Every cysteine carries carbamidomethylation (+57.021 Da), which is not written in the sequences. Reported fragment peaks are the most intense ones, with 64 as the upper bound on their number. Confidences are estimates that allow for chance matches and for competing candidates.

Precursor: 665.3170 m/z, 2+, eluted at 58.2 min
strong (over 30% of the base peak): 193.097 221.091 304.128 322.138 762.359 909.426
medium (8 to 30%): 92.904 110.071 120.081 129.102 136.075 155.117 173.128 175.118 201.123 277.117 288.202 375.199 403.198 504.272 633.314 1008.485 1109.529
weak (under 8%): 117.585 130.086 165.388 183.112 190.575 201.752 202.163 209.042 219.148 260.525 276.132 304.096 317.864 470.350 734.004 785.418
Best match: GYTVFEESELR
Chance of being right: 0.99
Calculated mass: 1328.6248 Da
Error: -4.1 ppm
Share of listed intensity explained: 79%
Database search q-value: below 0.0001
Observed mass: 1328.619 Da
Fragment matches: imm(F) at 120.081; imm(Y) at 136.075; internal-TV-CO at 173.128; y1 at 175.118; internal-TV-H2O at 183.112; a2 at 193.097; internal-TV at 201.123; b2 at 221.091; internal-FE at 277.117; y2 at 288.202; b3-H2O at 304.128; b3 at 322.138; b4-H2O at 403.198; y4 at 504.272; y5 at 633.314; y6 at 762.359; y7 at 909.426; y8 at 1008.485; y9 at 1109.529

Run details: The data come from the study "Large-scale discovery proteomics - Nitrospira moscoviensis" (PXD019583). Material from Nitrospira moscoviensis was analysed. Sample details: run type: fraction series; strain: M-1; genome: NZ_CP011801.1; material: cells; medium: NOB mineral salts medium with nitrite; setting: membrane bioreactor, steady state; extract: soluble protein fraction, high pH reversed-phase fractionated; fraction: high pH fraction 8. Proteins were proteolysed with trypsin. Recorded on Q Exactive.